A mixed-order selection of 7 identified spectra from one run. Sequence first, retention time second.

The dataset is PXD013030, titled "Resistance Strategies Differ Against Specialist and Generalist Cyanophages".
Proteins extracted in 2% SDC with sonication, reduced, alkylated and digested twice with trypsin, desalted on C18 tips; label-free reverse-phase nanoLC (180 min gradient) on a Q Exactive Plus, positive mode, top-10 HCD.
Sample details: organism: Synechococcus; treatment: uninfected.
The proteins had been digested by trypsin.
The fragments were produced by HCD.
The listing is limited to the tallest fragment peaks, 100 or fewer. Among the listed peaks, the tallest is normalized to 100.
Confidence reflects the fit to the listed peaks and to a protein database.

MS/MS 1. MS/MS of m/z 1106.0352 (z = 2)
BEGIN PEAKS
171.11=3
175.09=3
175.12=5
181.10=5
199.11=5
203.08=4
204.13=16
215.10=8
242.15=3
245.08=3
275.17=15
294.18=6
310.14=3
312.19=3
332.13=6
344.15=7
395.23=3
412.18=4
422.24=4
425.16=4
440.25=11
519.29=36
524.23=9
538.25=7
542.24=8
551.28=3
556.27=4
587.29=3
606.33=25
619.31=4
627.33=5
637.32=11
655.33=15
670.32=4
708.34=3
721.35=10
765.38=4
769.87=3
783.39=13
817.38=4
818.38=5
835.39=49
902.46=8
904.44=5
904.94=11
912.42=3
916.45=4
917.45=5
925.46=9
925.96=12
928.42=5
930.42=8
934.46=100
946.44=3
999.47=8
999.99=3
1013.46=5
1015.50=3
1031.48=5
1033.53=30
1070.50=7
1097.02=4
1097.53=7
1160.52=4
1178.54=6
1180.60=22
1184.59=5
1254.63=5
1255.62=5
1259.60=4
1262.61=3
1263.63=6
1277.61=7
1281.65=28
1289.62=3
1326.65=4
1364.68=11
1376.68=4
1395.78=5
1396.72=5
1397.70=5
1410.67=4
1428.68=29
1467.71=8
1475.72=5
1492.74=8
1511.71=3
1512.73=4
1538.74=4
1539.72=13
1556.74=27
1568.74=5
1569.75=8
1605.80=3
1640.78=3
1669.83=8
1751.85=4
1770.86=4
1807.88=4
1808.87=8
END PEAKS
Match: VDEPTLQM[+15.9949]TFVVNDSPFAGK
ID confidence: confident, 99%
Explained peaks: 171.11: int PT-CO | 181.10: int PT-H2O | 199.11: int PT | 204.13: y2 | 215.10: b2 | 242.15: int LQ | 245.08: int DE | 275.17: y3 | 294.18: int PTL-H2O | 312.19: int PTL | 344.15: b3 | 422.24: y4 | 440.25: int PTLQ | 519.29: y5 | 524.23: b5-H2O | 542.24: b5 | 587.29: int PTLQM[+15.9949] | 606.33: y6 | 627.33: a6 | 637.32: b6-H2O | 655.33: b6 | 721.35: y7 | 765.38: b7-H2O | 769.87: y14-H2O++ | 783.39: b7 | 817.38: y8-H2O | 818.38: y8-NH3 | 835.39: y8 | 912.42: b8-H2O | 916.45: y9-H2O | 925.46: y17-H2O++ | 925.96: y17-NH3++ | 930.42: b8 | 934.46: y9 | 1013.46: b9-H2O | 1031.48: b9 | 1033.53: y10 | 1097.02: precursor-H2O++ | 1097.53: precursor-NH3++ | 1160.52: b10-H2O | 1178.54: b10 | 1180.60: y11 | 1259.60: b11-H2O | 1263.63: y12-H2O | 1277.61: b11 | 1281.65: y12 | 1364.68: y13-CH4SO | 1376.68: b12 | 1410.67: y13-H2O | 1428.68: y13 | 1492.74: y14-CH4SO | 1538.74: y14-H2O | 1539.72: y14-NH3 | 1556.74: y14 | 1669.83: y15 | 1770.86: y16
Elution time: 181.8 minutes

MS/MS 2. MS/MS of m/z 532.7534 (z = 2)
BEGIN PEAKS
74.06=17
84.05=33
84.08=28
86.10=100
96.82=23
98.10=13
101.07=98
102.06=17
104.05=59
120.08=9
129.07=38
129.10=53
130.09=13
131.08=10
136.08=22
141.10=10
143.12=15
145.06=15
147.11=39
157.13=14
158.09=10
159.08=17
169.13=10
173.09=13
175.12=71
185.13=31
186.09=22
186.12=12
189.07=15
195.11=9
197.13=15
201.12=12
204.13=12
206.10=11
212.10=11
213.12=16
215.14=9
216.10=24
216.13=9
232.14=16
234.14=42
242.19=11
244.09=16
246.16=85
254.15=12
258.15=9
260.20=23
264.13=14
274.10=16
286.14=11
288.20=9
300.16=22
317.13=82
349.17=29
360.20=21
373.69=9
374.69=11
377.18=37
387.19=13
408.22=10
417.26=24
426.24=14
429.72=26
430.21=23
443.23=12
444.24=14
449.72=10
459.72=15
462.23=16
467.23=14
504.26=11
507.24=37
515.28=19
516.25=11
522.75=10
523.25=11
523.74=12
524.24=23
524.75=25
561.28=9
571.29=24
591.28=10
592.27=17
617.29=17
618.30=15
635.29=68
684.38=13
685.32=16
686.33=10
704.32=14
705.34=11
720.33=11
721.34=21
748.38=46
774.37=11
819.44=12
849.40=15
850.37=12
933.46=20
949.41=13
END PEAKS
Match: MGQIQM[+15.9949]QGR
ID confidence: confident, 99%
Explained peaks: 84.05: Imm-Q-NH3 | 86.10: Imm-L/I | 101.07: Imm-Q | 104.05: Imm-M | 158.09: y1-NH3 | 175.12: y1 | 189.07: b2 | 232.14: y2 | 317.13: b3 | 360.20: y3 | 374.69: y6++ | 430.21: b4 | 443.23: y4-CH4SO | 467.23: y8++ | 507.24: y4 | 524.24: precursor-NH3++ | 571.29: y5-CH4SO | 635.29: y5 | 684.38: y6-CH4SO | 748.38: y6 | 933.46: y8
Elution time: 48.4 minutes

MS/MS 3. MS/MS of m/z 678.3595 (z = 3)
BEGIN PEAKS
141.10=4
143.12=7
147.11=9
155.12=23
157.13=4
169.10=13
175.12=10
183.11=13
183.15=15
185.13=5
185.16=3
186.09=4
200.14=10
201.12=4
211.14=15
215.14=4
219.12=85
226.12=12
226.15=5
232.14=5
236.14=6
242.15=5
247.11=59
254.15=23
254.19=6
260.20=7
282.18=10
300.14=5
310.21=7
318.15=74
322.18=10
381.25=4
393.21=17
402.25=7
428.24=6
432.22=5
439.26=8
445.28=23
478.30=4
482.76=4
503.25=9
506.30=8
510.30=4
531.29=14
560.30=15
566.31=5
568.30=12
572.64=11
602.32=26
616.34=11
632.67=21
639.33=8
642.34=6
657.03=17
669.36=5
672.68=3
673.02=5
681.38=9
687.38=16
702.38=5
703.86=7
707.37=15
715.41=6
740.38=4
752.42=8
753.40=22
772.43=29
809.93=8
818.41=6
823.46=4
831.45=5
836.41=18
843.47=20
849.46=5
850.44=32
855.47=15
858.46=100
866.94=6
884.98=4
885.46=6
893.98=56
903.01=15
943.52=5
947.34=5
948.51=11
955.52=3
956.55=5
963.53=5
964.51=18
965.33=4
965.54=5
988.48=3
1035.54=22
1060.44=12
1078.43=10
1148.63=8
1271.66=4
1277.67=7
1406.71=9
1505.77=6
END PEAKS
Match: M[+15.9949]VAPIVEEIAKEFDGQIK
ID confidence: confident, 99%
Explained peaks: 141.10: int AP-CO | 147.11: y1 | 157.13: int IA-CO | 169.10: int AP | 183.11: b2-CH4SO | 183.15: int PI-CO | 185.13: int IA | 186.09: int GQ | 200.14: int AK | 211.14: int PI | 219.12: a2 | 242.15: int QI | 247.11: b2 | 254.15: b3-CH4SO | 260.20: y2 | 282.18: int API | 300.14: b3-H2O | 310.21: int PIV | 318.15: b3 | 381.25: int VAPI | 439.26: int PIVE | 445.28: y4 | 482.76: y8++ | 560.30: y5 | 568.30: int PIVEE | 572.64: y15+++ | 639.33: y11++ | 657.03: precursor-CH4SO+++ | 672.68: precursor-NH3+++ | 673.02: precursor-NH3+++ isotope | 681.38: int PIVEEI | 703.86: y12++ | 707.37: y6 | 753.40: y13++ | 809.93: y14++ | 818.41: y7-H2O | 836.41: y7 | 849.46: y15-H2O++ | 858.46: y15++ | 884.98: y16-H2O++ | 885.46: y16-NH3++ | 893.98: y16++ | 943.52: y17++ | 964.51: y8 | 1035.54: y9 | 1148.63: y10 | 1277.67: y11 | 1406.71: y12 | 1505.77: y13
Elution time: 225.4 minutes

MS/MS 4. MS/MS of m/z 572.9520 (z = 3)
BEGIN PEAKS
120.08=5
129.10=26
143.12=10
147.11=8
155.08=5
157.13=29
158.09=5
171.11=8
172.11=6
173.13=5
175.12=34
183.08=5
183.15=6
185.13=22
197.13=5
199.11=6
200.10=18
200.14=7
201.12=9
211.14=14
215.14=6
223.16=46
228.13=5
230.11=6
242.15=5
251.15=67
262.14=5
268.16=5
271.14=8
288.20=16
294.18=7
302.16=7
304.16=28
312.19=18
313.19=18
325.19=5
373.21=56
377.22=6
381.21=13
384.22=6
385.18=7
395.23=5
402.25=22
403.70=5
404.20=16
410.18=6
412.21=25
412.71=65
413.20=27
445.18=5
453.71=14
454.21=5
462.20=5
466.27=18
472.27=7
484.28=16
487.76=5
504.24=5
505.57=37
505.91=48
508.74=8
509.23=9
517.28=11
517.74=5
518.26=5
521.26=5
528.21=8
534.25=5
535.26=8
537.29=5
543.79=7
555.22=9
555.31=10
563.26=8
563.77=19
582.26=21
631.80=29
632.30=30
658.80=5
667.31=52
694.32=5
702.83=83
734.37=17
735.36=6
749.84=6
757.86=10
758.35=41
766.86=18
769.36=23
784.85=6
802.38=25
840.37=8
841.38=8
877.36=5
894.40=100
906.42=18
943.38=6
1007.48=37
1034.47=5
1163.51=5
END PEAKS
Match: LAQAAVEQHHDDGGIR
ID confidence: confident, 99%
Explained peaks: 157.13: a2 | 158.09: y1-NH3 | 175.12: y1 | 185.13: b2 | 228.13: int GGI | 242.15: int AAV | 271.14: int AQA | 288.20: y2 | 313.19: b3 | 384.22: b4 | 385.18: y7++ | 402.25: y4 | 453.71: y8++ | 508.74: y9-H2O++ | 509.23: y9-NH3++ | 517.28: y5 | 517.74: y9++ | 535.26: y15+++ | 582.26: y10++ | 631.80: y11++ | 632.30: y6 | 658.80: y12-NH3++ | 667.31: y12++ | 694.32: y13-NH3++ | 702.83: y13++ | 757.86: y14-H2O++ | 758.35: y14-NH3++ | 766.86: y14++ | 769.36: y7 | 802.38: y15++ | 906.42: y8 | 1034.47: y9 | 1163.51: y10
Elution time: 57.0 minutes

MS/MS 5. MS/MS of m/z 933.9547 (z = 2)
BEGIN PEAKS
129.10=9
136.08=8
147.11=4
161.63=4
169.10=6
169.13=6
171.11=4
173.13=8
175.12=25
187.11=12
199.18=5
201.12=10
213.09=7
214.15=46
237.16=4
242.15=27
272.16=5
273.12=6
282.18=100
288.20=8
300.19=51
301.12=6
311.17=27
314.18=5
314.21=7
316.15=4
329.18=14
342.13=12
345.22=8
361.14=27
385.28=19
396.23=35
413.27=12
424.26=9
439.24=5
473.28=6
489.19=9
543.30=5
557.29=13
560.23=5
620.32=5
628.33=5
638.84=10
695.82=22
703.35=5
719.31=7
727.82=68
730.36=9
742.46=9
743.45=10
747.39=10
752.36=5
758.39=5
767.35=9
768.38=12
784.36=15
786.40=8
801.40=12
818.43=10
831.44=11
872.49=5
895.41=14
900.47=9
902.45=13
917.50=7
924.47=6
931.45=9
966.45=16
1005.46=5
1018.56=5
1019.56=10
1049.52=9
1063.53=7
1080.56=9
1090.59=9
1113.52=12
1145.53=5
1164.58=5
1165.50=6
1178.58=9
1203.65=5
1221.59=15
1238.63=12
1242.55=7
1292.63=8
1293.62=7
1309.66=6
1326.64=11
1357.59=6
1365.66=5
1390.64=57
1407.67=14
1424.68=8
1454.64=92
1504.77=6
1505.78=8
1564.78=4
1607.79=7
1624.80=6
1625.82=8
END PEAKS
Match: VSLLPDEFAQM[+15.9949]M[+15.9949]QGIR
ID confidence: confident, 99%
Explained peaks: 169.10: b2-H2O | 175.12: y1 | 187.11: b2 | 282.18: b3-H2O | 288.20: y2 | 300.19: b3 | 342.13: int PDE | 345.22: y3 | 385.28: a4 | 413.27: b4 | 473.28: y4 | 489.19: int PDEF | 560.23: int PDEFA | 620.32: y5 | 695.82: y12-CH4SO++ | 703.35: y6-CH4SO | 719.31: y12-NH3++ | 727.82: y12++ | 752.36: y13-CH4SO++ | 767.35: y6 | 784.36: y13++ | 895.41: y7 | 902.45: y8-CH4SO | 966.45: y8 | 1049.52: y9-CH4SO | 1113.52: y9 | 1242.55: y10 | 1357.59: y11 | 1390.64: y12-CH4SO | 1454.64: y12
Elution time: 168.8 minutes

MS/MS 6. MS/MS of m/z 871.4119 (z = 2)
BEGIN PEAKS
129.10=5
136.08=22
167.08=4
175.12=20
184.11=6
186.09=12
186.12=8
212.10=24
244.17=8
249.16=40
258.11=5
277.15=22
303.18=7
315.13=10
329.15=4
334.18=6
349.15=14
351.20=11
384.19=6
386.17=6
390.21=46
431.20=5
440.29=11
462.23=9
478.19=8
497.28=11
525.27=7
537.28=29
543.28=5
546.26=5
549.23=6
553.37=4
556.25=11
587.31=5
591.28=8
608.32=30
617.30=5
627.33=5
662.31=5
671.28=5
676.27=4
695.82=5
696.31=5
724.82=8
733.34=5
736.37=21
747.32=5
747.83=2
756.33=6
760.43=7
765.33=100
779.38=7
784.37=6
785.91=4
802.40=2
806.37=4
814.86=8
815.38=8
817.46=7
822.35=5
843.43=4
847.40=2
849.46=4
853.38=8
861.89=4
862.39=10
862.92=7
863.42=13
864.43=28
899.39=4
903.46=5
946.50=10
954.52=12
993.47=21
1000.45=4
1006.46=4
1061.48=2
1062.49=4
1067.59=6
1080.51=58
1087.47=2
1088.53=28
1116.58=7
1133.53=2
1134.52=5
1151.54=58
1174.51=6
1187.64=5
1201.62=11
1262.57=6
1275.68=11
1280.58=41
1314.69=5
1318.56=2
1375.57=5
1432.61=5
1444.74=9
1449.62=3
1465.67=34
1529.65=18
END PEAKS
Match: IYGQEASEQQAFSQR
ID confidence: confident, 99%
Explained peaks: 136.08: Imm-Y | 175.12: y1 | 186.09: int GQ | 249.16: a2 | 258.11: int QE | 277.15: b2 | 303.18: y2 | 315.13: int GQE | 329.15: int QEA | 334.18: b3 | 349.15: int YGQ | 386.17: int EQQ | 390.21: y3 | 462.23: b4 | 478.19: int YGQE | 537.28: y4 | 591.28: b5 | 608.32: y5 | 662.31: b6 | 695.82: y12-H2O++ | 696.31: y12-NH3++ | 724.82: y13-NH3++ | 733.34: y13++ | 736.37: y6 | 814.86: y14++ | 847.40: y7-NH3 | 864.43: y7 | 993.47: y8 | 1006.46: b9 | 1062.49: y9-H2O | 1080.51: y9 | 1133.53: y10-H2O | 1151.54: y10 | 1262.57: y11-H2O | 1280.58: y11 | 1465.67: y13
Elution time: 99.6 minutes

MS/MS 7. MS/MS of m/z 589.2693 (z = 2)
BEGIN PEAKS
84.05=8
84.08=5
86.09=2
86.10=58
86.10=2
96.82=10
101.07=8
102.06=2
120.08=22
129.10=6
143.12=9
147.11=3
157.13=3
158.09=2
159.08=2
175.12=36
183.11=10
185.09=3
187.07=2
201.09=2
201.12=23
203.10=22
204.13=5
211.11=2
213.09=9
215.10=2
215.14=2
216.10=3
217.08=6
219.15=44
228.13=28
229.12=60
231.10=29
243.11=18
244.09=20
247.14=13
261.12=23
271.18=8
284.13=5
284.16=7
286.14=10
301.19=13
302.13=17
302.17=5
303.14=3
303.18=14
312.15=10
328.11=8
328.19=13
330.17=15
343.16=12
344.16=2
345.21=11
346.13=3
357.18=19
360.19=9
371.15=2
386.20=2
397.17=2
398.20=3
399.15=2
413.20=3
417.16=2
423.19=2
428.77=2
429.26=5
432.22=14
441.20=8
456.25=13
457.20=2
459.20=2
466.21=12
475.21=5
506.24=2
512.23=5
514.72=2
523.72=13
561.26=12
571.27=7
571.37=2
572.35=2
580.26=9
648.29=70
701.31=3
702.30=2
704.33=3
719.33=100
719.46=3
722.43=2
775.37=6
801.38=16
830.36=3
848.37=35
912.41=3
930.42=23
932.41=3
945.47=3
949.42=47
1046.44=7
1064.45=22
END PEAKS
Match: LDTEASEEQR
ID confidence: confident, 99%
Explained peaks: 84.05: Imm-E-H2O | 86.10: Imm-L/I | 101.07: Imm-Q | 102.06: Imm-E | 158.09: y1-NH3 | 159.08: int AS | 175.12: y1 | 201.09: int EA | 201.12: a2 | 203.10: int TE-CO | 211.11: b2-H2O | 213.09: int TE-H2O | 217.08: int DT | 229.12: b2 | 231.10: int TE | 284.13: int TEA-H2O | 302.13: int TEA | 302.17: a3 | 303.18: y2 | 312.15: b3-H2O | 328.11: int DTE-H2O | 330.17: b3 | 346.13: int DTE | 417.16: int DTEA | 432.22: y3 | 441.20: b4-H2O | 459.20: b4 | 466.21: y8-H2O++ | 475.21: y8++ | 512.23: b5-H2O | 523.72: y9-H2O++ | 561.26: y4 | 580.26: precursor-H2O++ | 648.29: y5 | 701.31: y6-H2O | 719.33: y6 | 830.36: y7-H2O | 848.37: y7 | 949.42: y8 | 1046.44: y9-H2O | 1064.45: y9
Elution time: 47.9 minutes